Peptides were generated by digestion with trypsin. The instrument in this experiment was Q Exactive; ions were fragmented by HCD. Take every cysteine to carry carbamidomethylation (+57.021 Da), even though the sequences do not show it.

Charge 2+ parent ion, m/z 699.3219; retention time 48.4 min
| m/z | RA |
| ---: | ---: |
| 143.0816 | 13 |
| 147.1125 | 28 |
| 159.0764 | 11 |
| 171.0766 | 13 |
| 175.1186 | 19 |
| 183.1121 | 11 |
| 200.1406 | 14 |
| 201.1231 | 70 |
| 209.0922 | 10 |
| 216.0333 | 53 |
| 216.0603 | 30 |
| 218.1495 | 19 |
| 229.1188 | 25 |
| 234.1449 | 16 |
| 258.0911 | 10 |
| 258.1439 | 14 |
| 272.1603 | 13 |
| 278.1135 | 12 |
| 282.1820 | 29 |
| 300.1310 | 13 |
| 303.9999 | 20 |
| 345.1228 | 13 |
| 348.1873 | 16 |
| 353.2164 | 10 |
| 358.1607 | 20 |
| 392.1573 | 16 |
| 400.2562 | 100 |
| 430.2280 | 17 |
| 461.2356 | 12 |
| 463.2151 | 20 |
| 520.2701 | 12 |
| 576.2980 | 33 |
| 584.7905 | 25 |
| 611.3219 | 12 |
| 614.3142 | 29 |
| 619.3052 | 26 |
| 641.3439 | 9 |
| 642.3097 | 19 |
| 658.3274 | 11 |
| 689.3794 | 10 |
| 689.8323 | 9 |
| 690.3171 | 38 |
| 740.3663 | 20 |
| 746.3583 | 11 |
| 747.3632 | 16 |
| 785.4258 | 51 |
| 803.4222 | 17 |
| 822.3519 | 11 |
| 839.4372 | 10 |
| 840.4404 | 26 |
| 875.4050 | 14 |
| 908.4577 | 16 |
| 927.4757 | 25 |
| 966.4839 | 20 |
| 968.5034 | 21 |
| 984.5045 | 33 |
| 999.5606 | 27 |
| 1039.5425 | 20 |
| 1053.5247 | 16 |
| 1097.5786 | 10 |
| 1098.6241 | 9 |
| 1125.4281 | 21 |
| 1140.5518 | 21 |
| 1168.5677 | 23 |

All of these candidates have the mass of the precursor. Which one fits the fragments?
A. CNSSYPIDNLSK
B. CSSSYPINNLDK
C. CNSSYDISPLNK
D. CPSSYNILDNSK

Best fit: D

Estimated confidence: 0.99
Interpreted peaks:
147.11: y1
234.14: y2
258.09: b2
345.12: b3
348.19: y3
463.22: y4
576.30: y5
619.31: y11++
689.38: y6
690.32: prec-H2O++
803.42: y7
822.35: b7
966.48: y8
1053.52: y9
1140.55: y10